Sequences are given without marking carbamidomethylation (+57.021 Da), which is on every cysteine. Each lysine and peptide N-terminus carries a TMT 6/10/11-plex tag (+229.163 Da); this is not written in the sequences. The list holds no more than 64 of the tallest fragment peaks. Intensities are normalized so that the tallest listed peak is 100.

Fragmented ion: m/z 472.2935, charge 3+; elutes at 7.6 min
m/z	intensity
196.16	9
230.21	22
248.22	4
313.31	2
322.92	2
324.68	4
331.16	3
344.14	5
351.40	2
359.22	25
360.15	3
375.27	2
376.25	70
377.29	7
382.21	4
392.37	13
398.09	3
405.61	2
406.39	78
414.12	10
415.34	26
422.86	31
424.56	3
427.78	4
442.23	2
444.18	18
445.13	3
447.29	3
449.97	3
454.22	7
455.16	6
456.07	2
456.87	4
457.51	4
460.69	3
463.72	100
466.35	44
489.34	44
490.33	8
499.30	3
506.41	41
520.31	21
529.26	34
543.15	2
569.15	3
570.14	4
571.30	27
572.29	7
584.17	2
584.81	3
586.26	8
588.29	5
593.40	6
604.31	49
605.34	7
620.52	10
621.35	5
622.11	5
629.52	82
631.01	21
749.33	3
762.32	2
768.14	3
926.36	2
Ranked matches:
* TASATPAPLK [low]
Measured neutral mass: 1413.859 Da
Fragment assignments: b8^2 or y7^2 (463.72), b7-H2O^2 (406.39), y1 (376.25), y2 or b3 (489.34), precursor-H2O^3 (466.35), b7^2 (415.34), y1-NH3 (359.22), b9^2 (520.31), y3 (586.26), y1 iso1 (377.29), y1-NH3 iso1 (360.15)

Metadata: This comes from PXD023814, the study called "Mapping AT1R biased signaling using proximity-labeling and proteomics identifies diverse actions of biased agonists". Species of origin: Homo sapiens. Sample conditions: material: cells (streptavidin-enriched proximity-labeled proteins); genotype: doxycycline-inducible AT1R-APEX overexpression; extract: biotin-streptavidin enrichment; method: TMT multiplexed labeling, Orbitrap. The sample was digested using trypsin. Fragmented by CID. MS2 resolution: low (0.5 m/z tolerance).